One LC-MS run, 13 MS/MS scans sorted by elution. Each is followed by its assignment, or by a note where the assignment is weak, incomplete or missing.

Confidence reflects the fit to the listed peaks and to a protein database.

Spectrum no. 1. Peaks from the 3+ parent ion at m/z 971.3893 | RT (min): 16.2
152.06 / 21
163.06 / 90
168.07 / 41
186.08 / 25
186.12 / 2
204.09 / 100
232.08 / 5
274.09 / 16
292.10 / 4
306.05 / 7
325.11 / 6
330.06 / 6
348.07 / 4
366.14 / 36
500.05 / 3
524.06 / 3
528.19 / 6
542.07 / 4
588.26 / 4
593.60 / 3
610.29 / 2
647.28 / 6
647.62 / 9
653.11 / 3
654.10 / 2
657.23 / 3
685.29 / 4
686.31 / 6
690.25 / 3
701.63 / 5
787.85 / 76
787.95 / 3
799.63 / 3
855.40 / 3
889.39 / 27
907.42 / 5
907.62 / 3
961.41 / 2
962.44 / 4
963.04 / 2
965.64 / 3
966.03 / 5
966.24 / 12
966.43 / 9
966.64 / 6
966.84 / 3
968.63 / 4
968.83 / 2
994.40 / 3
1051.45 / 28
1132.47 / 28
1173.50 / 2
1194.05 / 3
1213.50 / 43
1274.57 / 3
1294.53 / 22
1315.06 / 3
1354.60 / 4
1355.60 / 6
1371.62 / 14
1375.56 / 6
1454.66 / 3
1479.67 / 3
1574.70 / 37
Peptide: DTGKDAVNC[Carbamidomethyl]TYK with an N-glycan of about 1541 Da, composition not settled, strong
Marked peaks: 685.29 [y5], 855.40 [y7], 588.26 [b6], 961.41 [b9], 168.07 [oxonium HexNAc-2H2O], 186.08 [oxonium HexNAc-H2O], 204.09 [oxonium HexNAc], 366.14 [oxonium HexHexNAc], 528.19 [oxonium Hex2HexNAc], 647.28 [Y3^3], 686.31 [Y0^2], 787.85 [Y1^2], 889.39 [Y2^2], 1051.45 [Y4^2], 1132.47 [Y5^2], 1371.62 [Y0], 1574.70 [Y1], 186.12 [GK internal], 647.62 [Y3^3 isotope]

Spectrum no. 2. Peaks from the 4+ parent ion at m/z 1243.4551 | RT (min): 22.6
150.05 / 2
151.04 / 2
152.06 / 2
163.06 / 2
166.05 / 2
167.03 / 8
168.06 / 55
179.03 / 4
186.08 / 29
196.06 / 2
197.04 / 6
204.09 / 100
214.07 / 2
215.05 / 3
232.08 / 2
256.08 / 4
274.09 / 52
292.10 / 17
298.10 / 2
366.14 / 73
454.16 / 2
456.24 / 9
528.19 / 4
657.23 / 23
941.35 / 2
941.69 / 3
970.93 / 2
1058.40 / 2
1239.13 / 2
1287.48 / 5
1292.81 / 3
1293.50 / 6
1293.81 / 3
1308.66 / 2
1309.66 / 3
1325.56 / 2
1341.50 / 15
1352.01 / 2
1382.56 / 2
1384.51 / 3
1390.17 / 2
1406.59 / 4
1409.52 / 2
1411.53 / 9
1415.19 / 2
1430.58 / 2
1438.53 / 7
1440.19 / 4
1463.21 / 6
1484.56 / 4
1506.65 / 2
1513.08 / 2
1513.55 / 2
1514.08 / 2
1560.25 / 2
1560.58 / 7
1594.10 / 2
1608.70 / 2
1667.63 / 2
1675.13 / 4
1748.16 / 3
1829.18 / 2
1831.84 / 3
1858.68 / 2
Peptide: unknown

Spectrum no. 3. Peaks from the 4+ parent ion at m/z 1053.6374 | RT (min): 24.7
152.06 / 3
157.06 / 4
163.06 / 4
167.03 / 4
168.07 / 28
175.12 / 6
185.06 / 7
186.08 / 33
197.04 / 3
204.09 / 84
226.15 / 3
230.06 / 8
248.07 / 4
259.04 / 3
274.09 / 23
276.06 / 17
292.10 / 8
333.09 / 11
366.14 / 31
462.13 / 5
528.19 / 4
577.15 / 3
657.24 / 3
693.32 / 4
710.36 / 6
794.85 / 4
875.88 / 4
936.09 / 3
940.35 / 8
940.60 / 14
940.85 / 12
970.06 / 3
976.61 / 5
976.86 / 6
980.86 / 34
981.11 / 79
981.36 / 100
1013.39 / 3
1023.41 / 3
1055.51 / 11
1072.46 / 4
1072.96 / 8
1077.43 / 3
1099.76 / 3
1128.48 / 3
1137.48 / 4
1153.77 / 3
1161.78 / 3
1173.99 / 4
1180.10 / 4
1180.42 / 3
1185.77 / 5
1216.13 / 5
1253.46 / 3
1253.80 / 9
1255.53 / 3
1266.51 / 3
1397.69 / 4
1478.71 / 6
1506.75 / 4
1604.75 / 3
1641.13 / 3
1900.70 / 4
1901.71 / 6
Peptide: no peptide assigned

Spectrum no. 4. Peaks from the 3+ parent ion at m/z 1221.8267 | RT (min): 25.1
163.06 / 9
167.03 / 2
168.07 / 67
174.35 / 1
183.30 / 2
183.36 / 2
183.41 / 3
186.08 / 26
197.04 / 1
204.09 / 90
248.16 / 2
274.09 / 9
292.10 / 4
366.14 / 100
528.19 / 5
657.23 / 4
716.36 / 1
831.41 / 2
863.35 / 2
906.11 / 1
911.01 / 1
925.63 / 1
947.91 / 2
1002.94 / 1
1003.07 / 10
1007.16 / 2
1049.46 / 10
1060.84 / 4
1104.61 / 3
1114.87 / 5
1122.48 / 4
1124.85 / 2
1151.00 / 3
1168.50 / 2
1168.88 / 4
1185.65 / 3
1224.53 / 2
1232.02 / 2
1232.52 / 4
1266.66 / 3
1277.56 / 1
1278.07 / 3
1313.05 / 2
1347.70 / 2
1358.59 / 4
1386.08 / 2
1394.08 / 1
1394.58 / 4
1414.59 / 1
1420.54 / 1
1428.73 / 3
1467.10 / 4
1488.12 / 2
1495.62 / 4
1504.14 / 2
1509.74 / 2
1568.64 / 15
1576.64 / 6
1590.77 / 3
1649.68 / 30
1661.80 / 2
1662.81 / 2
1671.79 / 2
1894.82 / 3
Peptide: KDTC[Carbamidomethyl]TQEC[Carbamidomethyl]SYFNITK plus an N-glycan near 1769 Da; its composition is open, strong
Marked peaks: 248.16 [y2], 863.35 [b7], 1420.54 [b11], 168.07 [oxonium HexNAc-2H2O], 186.08 [oxonium HexNAc-H2O], 204.09 [oxonium HexNAc], 366.14 [oxonium HexHexNAc], 528.19 [oxonium Hex2HexNAc], 947.91 [Y0^2], 1049.46 [Y1^2], 1122.48 [Y1+Fuc^2], 1151.00 [Y2^2], 1232.02 [Y3^2], 1313.05 [Y4^2], 1394.08 [Y5^2], 1894.82 [Y0], 1232.52 [Y3^2 isotope], 1394.58 [Y5^2 isotope]

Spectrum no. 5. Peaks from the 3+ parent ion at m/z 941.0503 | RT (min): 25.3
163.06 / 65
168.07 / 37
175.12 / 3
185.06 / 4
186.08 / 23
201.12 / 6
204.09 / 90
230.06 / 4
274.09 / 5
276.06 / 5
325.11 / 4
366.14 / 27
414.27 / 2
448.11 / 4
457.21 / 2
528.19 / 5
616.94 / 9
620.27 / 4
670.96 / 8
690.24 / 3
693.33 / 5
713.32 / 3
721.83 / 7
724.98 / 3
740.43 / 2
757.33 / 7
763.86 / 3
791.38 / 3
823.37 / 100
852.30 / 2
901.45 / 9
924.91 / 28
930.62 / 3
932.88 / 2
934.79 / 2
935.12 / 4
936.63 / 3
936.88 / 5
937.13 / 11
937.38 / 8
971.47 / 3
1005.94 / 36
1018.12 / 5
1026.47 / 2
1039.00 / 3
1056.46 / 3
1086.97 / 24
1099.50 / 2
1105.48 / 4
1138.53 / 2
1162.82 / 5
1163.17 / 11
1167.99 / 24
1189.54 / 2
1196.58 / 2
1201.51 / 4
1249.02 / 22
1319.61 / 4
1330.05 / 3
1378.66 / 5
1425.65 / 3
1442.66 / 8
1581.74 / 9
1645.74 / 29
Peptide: DLNETIHYM[Oxidation]YK with an N-glycan of about 1378 Da, composition not settled, strong
Marked peaks: 457.21 [y3], 620.27 [y4], 757.33 [y5], 971.47 [y7], 693.33 [y5-CH4SO], 201.12 [a2], 168.07 [oxonium HexNAc-2H2O], 186.08 [oxonium HexNAc-H2O], 204.09 [oxonium HexNAc], 366.14 [oxonium HexHexNAc], 528.19 [oxonium Hex2HexNAc], 616.94 [Y2^3], 670.96 [Y3^3], 721.83 [Y0^2], 724.98 [Y4^3], 823.37 [Y1^2], 924.91 [Y2^2], 1005.94 [Y3^2], 1086.97 [Y4^2], 1167.99 [Y5^2], 1442.66 [Y0], 1645.74 [Y1]

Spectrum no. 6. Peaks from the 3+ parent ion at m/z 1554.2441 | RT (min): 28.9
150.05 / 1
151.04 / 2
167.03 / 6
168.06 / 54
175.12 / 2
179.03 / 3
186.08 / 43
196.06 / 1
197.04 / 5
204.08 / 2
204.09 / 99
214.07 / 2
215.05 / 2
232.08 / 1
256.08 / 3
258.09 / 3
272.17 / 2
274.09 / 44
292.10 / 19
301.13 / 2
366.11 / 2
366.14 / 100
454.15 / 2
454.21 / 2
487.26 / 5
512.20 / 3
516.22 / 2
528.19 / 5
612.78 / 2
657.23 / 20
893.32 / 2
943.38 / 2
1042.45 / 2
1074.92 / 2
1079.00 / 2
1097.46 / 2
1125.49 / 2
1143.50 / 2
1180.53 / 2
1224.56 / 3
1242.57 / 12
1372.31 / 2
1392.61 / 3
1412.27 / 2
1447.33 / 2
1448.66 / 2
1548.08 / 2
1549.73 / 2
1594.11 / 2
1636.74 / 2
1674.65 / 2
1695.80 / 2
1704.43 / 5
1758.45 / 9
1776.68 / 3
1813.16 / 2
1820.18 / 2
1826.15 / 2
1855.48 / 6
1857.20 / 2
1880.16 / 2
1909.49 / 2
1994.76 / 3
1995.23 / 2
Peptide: unidentified

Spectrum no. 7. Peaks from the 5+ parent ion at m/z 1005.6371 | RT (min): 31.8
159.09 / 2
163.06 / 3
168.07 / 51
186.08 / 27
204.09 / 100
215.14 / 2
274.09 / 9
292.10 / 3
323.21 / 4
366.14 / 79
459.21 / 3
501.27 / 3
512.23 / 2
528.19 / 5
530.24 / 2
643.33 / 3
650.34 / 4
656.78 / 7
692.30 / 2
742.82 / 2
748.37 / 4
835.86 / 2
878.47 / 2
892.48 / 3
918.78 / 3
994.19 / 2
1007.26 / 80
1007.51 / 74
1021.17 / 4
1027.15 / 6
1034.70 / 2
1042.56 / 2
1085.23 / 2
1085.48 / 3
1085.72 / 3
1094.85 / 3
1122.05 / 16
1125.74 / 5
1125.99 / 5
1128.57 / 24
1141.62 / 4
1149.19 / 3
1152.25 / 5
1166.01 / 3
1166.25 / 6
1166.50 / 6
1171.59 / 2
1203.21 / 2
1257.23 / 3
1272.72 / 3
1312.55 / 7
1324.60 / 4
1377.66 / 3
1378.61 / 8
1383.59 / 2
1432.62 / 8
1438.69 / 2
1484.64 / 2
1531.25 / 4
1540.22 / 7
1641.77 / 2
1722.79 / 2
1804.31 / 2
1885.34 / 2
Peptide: AEIHGGSLINLTWTAPGDDYDHGTAHK plus an N-glycan near 2148 Da; its composition is open, strong
Marked peaks: 650.34 [y6], 1312.55 [y12], 656.78 [y12^2], 1383.59 [y13], 692.30 [y13^2], 1484.64 [y14], 742.82 [y14^2], 835.86 [y15^2], 878.47 [b9], 168.07 [oxonium HexNAc-2H2O], 186.08 [oxonium HexNAc-H2O], 204.09 [oxonium HexNAc], 274.09 [oxonium NeuAc-H2O], 292.10 [oxonium NeuAc], 366.14 [oxonium HexHexNAc], 528.19 [oxonium Hex2HexNAc], 1027.15 [Y1^3], 1094.85 [Y2^3], 1438.69 [Y0^2], 1540.22 [Y1^2], 1641.77 [Y2^2], 1722.79 [Y3^2], 215.14 [LT internal], 159.09 [immonium W]

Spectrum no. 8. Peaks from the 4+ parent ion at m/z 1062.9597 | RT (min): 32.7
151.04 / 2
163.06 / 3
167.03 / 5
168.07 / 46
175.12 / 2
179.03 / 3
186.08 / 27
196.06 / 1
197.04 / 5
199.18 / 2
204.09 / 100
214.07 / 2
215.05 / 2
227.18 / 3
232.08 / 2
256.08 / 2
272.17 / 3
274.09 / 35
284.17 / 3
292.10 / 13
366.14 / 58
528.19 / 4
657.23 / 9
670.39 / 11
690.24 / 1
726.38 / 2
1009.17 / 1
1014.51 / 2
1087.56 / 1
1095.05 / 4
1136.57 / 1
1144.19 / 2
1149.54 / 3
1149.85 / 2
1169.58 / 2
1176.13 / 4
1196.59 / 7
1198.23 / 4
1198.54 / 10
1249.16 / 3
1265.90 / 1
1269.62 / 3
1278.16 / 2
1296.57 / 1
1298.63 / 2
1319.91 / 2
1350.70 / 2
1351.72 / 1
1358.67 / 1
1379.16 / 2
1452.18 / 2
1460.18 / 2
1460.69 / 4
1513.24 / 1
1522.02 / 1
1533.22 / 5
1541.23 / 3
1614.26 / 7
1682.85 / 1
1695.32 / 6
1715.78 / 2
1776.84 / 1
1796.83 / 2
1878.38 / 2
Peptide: unidentified

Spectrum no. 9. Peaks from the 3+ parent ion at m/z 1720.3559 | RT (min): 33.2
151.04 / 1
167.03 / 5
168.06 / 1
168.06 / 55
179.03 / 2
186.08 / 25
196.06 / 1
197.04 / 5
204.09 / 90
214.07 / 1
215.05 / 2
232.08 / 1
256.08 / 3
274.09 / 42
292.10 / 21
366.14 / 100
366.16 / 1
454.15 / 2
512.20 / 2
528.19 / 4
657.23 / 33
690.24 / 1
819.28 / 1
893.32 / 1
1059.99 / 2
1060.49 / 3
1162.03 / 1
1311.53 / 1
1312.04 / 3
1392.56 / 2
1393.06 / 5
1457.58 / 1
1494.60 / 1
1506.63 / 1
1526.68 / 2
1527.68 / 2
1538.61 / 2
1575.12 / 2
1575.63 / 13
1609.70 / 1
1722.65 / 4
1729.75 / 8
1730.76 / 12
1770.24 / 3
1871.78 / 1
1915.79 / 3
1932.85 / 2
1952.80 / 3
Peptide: no peptide assigned

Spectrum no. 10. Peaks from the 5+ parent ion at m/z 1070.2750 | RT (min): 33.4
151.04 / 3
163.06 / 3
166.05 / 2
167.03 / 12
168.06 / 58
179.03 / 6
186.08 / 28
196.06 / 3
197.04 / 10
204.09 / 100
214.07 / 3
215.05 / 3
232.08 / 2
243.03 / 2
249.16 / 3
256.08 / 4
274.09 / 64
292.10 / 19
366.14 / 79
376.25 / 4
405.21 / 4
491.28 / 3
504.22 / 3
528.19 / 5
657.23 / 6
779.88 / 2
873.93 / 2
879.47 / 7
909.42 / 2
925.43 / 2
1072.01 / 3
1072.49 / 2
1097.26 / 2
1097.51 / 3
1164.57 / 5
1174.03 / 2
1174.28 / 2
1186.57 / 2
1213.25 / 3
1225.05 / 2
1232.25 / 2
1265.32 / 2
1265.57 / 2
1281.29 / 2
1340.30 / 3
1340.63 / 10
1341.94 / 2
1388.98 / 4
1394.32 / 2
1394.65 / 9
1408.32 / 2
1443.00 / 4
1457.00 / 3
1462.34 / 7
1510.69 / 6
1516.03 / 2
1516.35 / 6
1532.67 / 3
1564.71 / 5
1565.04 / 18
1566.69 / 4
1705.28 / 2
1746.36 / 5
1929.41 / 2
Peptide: no peptide assigned

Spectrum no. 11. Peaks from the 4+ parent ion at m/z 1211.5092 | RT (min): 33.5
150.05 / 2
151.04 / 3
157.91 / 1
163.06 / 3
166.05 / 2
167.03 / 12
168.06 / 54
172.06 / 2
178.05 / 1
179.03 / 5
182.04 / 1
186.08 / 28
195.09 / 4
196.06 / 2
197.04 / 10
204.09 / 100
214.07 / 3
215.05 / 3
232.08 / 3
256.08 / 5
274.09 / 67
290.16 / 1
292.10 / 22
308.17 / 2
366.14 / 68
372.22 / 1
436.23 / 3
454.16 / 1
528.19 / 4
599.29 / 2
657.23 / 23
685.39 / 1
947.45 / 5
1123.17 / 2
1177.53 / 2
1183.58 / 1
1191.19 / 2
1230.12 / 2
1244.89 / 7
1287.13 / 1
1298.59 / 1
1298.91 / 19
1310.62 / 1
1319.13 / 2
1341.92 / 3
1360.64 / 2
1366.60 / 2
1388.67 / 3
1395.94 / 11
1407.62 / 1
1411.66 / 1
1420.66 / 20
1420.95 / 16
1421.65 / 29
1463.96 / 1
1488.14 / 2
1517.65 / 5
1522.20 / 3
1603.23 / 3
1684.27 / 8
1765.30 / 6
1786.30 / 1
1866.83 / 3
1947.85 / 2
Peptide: no reliable match

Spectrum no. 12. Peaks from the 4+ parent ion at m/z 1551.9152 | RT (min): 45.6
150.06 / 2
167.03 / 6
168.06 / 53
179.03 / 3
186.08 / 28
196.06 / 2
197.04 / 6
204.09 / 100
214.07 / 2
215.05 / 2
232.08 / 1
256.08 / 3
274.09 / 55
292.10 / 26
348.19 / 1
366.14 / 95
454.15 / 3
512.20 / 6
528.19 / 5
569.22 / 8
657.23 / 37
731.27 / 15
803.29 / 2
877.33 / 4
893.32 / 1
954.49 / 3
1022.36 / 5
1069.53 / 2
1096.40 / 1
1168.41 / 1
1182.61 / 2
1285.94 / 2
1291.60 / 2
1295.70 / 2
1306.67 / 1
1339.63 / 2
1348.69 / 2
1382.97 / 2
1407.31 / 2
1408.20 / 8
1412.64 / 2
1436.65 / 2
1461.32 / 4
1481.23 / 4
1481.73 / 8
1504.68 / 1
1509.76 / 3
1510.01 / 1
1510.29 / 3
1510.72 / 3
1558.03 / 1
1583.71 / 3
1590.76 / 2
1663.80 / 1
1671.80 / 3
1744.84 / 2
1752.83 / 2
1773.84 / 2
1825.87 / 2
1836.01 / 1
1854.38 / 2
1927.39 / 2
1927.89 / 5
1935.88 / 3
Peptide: AFENVTDLQWLILDHNLLENSK with an N-glycan of about 3592 Da, composition not settled, strong
Marked peaks: 348.19 [y3], 954.49 [y8], 1069.53 [y9], 1182.61 [y10], 1295.70 [y11], 1836.01 [y15], 168.06 [oxonium HexNAc-2H2O], 186.08 [oxonium HexNAc-H2O], 204.09 [oxonium HexNAc], 274.09 [oxonium NeuAc-H2O], 292.10 [oxonium NeuAc], 366.14 [oxonium HexHexNAc], 512.20 [oxonium HexHexNAcFuc], 528.19 [oxonium Hex2HexNAc], 657.23 [oxonium HexHexNAcNeuAc], 1306.67 [Y0^2], 1408.20 [Y1^2], 1481.23 [Y1+Fuc^2], 1509.76 [Y2^2], 1590.76 [Y3^2], 1671.80 [Y4^2], 1752.83 [Y5^2], 1481.73 [Y1+Fuc^2 isotope]

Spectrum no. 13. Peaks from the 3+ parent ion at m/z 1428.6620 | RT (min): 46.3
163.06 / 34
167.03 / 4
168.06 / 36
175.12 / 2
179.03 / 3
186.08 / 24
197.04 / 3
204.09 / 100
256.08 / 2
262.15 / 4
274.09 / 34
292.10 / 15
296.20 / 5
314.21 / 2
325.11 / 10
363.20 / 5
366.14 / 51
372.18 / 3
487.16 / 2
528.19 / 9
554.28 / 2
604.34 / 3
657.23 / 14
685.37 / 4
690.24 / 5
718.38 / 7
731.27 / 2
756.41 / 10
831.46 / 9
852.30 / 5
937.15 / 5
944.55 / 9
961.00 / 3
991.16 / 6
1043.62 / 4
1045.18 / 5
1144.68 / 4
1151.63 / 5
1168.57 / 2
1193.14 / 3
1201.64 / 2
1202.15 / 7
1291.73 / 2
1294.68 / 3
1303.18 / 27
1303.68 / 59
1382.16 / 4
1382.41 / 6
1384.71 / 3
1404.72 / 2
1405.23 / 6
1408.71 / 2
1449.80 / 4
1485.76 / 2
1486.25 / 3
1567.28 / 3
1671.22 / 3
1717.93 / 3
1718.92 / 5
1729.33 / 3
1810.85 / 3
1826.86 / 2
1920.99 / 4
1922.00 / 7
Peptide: LSLLEEPGNGTFTVILNQLTSR with an N-glycan of about 1882 Da, composition not settled, strong
Marked peaks: 175.12 [y1], 262.15 [y2], 363.20 [y3], 604.34 [y5], 718.38 [y6], 831.46 [y7], 944.55 [y8], 1043.62 [y9], 1291.73 [y11], 1449.80 [y13], 1717.93 [y16], 314.21 [b3], 685.37 [b6], 296.20 [b3-H2O], 168.06 [oxonium HexNAc-2H2O], 186.08 [oxonium HexNAc-H2O], 204.09 [oxonium HexNAc], 274.09 [oxonium NeuAc-H2O], 292.10 [oxonium NeuAc], 366.14 [oxonium HexHexNAc], 528.19 [oxonium Hex2HexNAc], 657.23 [oxonium HexHexNAcNeuAc], 1201.64 [Y0^2], 1303.18 [Y1^2], 1404.72 [Y2^2], 1485.76 [Y3^2], 372.18 [LEE internal], 1202.15 [Y0^2 isotope], 1303.68 [Y1^2 isotope], 1405.23 [Y2^2 isotope], 1718.92 [y16 isotope]

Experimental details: Enzymatic digestion was performed using trypsin. Fragmentation | HCD.